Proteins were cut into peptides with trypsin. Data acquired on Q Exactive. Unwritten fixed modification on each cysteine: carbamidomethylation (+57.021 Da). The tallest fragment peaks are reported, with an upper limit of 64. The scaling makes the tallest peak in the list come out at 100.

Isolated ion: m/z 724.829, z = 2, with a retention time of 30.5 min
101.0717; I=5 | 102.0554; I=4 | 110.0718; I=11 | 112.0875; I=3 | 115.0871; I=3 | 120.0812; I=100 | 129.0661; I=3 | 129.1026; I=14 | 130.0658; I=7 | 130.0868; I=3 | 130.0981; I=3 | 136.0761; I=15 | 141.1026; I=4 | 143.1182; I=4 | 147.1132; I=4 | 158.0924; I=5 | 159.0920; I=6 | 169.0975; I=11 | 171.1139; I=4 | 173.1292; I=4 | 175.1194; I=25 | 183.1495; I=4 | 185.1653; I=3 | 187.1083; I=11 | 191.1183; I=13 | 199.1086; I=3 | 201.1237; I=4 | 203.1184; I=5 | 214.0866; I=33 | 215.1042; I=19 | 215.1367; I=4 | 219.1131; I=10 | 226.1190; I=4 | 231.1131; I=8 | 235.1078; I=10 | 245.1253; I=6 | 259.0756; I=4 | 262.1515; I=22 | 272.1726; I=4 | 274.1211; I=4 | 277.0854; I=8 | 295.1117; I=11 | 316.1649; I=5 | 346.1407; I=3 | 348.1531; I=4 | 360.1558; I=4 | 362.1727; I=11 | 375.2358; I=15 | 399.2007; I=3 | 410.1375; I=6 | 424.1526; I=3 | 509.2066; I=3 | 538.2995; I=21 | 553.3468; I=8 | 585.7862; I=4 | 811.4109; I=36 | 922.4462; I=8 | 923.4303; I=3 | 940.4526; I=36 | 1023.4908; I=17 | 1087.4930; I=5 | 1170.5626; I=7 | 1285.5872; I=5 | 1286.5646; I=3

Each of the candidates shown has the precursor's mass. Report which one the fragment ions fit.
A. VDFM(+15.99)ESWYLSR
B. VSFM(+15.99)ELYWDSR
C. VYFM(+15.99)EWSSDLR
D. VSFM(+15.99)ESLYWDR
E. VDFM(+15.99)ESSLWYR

Choose A, VDFM(+15.99)ESWYLSR. Matched b and y ions stand at 10 for A, 3 for B, 1 for C, 2 for D and 7 for E.

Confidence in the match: very strong
Ions assigned: 102.0554 [imm. E]; 112.0875 [imm. R-17]; 120.0812 [imm. F]; 136.0761 [imm. Y]; 158.0924 [y1-17]; 159.0920 [imm. W]; 173.1292 [internal LS-28]; 175.1194 [y1]; 187.1083 [a2]; 201.1237 [internal LS]; 215.1042 [b2]; 245.1253 [y2-17]; 259.0756 [internal M(+15.99)E-18]; 262.1515 [y2]; 274.1211 [internal SW]; 277.0854 [internal M(+15.99)E]; 295.1117 [internal FM(+15.99)]; 362.1727 [b3]; 375.2358 [y3]; 410.1375 [internal DFM(+15.99)]; 424.1526 [internal FM(+15.99)E]; 509.2066 [b4]; 538.2995 [y4]; 811.4109 [y6]; 922.4462 [y7-18]; 923.4303 [y7-17]; 940.4526 [y7]; 1023.4908 [y8-64]; 1087.4930 [y8]; 1170.5626 [y9-64]; 1285.5872 [y10-64]